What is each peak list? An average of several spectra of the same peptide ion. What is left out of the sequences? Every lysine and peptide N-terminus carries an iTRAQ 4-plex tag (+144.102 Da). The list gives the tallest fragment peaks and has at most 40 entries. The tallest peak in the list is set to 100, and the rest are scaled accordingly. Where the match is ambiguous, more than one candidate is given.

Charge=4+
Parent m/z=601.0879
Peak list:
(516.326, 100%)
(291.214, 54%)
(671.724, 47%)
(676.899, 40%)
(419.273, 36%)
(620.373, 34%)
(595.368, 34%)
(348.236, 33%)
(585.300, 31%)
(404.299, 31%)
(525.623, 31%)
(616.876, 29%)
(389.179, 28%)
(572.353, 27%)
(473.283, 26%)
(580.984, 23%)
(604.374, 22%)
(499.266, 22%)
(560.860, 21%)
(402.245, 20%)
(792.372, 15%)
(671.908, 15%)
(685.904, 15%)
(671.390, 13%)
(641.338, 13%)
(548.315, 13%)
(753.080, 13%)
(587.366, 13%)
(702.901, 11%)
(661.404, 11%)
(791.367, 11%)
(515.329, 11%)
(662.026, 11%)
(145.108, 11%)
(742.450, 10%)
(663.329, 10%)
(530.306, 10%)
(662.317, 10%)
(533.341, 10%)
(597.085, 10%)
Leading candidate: EDLRLPEGDLGKEIEQK
Chance of being right: 0.90
PTMs: only the fixed ones; Intensity explained: 41%
Interpreted peaks:
ion	m/z
whole tag	145.108
y1	291.214
b2	389.179
y2-NH3	402.245
y2	419.273
internal-KEI	515.329
y3-H2O	530.306
y3	548.315
internal-LGKE	572.353
b13 3+	580.984
b9 2+	585.300
y8 2+	616.876
b4-NH3	641.338
y4	661.404
y15 3+	671.724
y10 2+	702.901

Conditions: The sample was sourced from Plasmodium falciparum. Fragmentation used: HCD.